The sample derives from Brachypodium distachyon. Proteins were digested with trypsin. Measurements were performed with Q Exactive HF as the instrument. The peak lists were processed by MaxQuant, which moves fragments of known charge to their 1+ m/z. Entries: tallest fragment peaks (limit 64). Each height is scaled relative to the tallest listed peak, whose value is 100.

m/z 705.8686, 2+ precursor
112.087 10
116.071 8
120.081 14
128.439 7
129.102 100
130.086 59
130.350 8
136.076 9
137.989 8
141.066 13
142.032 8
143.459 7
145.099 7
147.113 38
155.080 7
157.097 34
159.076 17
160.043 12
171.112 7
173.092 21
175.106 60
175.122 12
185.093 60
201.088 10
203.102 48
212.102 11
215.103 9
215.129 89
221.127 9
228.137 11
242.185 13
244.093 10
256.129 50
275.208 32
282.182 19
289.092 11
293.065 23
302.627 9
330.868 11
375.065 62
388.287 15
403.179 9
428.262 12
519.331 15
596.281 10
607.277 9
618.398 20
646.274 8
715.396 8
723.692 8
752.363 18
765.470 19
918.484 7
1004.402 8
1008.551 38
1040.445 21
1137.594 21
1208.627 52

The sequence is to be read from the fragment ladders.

Neutral precursor mass: 1409.723 Da, from m/z 705.8686 at charge 2+.

y-ion series, C-terminus onward, starting at 19.018 (water plus a proton):
y1 147.113: +128.095 = K
y2 275.208: +128.095 = K
y3 388.287: +113.079 = L/I
y4 519.331: +131.044 = M
y5 618.398: +99.067 = V
y6 765.470: +147.072 = F
y8 1008.551: +243.081 = a gap consistent with D + Q, or E + N, or G + W
y9 1137.594: +129.043 = E
y10 1208.627: +71.033 = A
What is left from the last y ion to MH+: 202.10 = possibly T + T

Start at 1.007 (a proton) and follow the b series from the N-terminus:
b2 203.102: +202.095 = a gap consistent with A + M, or T + T
b4 403.179: +200.077 = a gap consistent with A + E
b6 646.274: +243.095 = a gap consistent with D + Q, or E + N, or G + W

These steps get as far as [202.095]AE[243.095]FVMLKK, leaving the gaps open. L stands for leucine or isoleucine, which have the same mass.

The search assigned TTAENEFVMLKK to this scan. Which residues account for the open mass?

202.095: TT, 202.095 by calculation
243.095: NE, 243.086 by calculation
Calculated mass 1409.722 Da; observed 1409.723 Da.

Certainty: high
Assigned peaks:
| m/z | ion |
|---|---|
| 147.113 | y1 |
| 275.208 | y2 |
| 388.287 | y3 |
| 519.331 | y4 |
| 618.398 | y5 |
| 765.470 | y6 |
| 1008.551 | y8 |
| 1137.594 | y9 |
| 1208.627 | y10 |
| 203.102 | b2 |
| 403.179 | b4 |
| 646.274 | b6 |
| 129.102 | y1-H2O |
| 130.086 | y1-NH3 |
| 185.093 | b2-H2O |
| 256.129 | b3-H2O |
| 175.106 | a2 |
| 145.099 | internal TA-CO |
| 155.080 | internal TA-H2O |
| 173.092 | internal TA |
| 201.088 | internal AE |
| 242.185 | internal LK |
| 244.093 | internal EN |
| 120.081 | imm F |